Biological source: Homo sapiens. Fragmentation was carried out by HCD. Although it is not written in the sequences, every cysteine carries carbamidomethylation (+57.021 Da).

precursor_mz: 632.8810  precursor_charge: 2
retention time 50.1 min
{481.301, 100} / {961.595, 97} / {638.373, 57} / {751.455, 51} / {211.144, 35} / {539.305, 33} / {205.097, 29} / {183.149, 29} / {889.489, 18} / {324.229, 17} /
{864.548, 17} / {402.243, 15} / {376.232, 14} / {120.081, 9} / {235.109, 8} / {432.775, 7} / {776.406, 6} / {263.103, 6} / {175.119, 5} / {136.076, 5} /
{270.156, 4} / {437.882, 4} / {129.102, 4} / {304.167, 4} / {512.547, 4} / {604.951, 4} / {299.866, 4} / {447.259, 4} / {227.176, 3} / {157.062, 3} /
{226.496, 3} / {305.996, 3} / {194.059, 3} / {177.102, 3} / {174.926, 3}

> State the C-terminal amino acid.
Arginine, symbol R.

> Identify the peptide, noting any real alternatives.
1) FGVPLIVHVQR (prob. 99%)

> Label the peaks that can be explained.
{"y_1": 175.119, "y_3": 402.243, "y_4": 539.305, "y_5": 638.373, "y_6": 751.455, "y_6²⁺": 376.232, "y_7": 864.548, "y_7²⁺": 432.775, "y_8": 961.595, "y_8²⁺": 481.301, "b_2": 205.097, "b_3": 304.167, "a_2": 177.102, "internal-PL-CO": 183.149, "internal-PL": 211.144, "internal-LI": 227.176, "internal-PLI": 324.229, "imm F": 120.081}

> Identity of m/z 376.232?
The peak at m/z 376.232 belongs to y_6²⁺, i.e. the last 6 residues (IVHVQR), charge 2+.

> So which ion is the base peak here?
The peak at m/z 481.301 comes from y_8²⁺, that is, the last 8 residues (PLIVHVQR), charge 2+.

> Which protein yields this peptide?
StAR-related lipid transfer protein 13 (STARD13, Q9Y3M8), residues 661 to 671.

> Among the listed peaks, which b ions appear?
b2 and b3.